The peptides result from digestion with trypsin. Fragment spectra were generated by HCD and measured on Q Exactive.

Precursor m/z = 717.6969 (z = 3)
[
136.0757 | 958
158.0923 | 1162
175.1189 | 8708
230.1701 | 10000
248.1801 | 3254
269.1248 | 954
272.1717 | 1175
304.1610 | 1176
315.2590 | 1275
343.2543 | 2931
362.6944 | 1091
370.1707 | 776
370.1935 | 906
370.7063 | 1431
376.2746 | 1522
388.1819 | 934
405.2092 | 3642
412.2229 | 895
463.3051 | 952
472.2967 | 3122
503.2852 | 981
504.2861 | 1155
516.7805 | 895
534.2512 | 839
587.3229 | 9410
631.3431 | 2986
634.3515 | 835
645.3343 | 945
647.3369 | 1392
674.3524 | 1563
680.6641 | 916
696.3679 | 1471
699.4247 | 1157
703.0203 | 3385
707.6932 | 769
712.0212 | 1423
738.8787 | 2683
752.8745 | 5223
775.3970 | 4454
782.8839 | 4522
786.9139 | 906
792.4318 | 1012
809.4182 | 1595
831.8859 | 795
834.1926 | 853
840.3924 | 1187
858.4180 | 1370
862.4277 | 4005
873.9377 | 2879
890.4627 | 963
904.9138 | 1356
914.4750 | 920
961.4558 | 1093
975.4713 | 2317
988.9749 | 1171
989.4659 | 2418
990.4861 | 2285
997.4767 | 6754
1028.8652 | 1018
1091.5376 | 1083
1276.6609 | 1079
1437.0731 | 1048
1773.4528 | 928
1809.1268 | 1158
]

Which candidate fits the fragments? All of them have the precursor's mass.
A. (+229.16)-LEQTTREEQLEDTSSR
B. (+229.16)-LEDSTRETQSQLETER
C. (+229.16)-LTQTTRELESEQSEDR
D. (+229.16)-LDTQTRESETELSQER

B
Matched b and y ions per candidate: 6 for A, 21 for B, 4 for C and 7 for D.

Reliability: 99%
Ion assignments: {"y1": 175.1189, "y2": 304.1610, "y3": 405.2092, "y4": 534.2512, "y5": 647.3369, "y7": 862.4277, "y8": 990.4861, "y9": 1091.5376, "y13++": 782.8839, "y14++": 840.3924, "y15++": 904.9138, "b1": 343.2543, "b2": 472.2967, "b3": 587.3229, "b4": 674.3524, "b5": 775.3970, "b9++": 645.3343, "b11++": 752.8745, "b12++": 809.4182, "b13++": 873.9377, "b15++": 988.9749, "y1-NH3": 158.0923, "y3-NH3": 388.1819, "y14-NH3++": 831.8859, "b6-NH3": 914.4750, "a1": 315.2590, "precursor-NH3+++": 712.0212, "whole tag": 230.1701}